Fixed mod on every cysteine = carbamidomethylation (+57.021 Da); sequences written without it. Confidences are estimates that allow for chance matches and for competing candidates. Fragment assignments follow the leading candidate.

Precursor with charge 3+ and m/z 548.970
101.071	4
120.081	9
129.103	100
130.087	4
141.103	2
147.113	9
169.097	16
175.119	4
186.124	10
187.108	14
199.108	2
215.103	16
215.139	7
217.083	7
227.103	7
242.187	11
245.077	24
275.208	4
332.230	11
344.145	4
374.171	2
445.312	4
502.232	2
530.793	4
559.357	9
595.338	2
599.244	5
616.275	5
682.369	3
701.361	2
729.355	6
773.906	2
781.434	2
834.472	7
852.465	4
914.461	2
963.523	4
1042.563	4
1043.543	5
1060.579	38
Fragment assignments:
147.113,y1
275.208,y2
332.230,y3
445.312,y4
559.357,y5
963.523,y8
1060.579,y9
530.793,y9++
215.103,b2
344.145,b3
129.103,y1-H2O
130.087,y1-NH3
1042.563,y9-H2O
1043.543,y9-NH3
187.108,a2
374.171,int(PEF)
502.232,int(PEFQ)
616.275,int(PEFQN)
729.355,int(PEFQNI)
101.071,imm. Q
120.081,imm. F
Best match: VDELKPEFQNIGKK (0.99)
Modifications: none
Formula: C74H121N19O23
Measured neutral mass: 1643.888 Da
Order not fixed by the main ion series: V1-D2, L4-K5, E7-Q9

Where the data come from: The biological source of the sample is Neurospora crassa. Experimental condition: strain: FGSC 2489; genotype: wild type; medium: Vogel's salts, pre-grown on 2% sucrose; treatment: D-galacturonic acid + L-rhamnose; dose: 1 mM each; time: 2 minute. The proteins underwent trypsin digestion. Measurements were performed with Q Exactive as the instrument.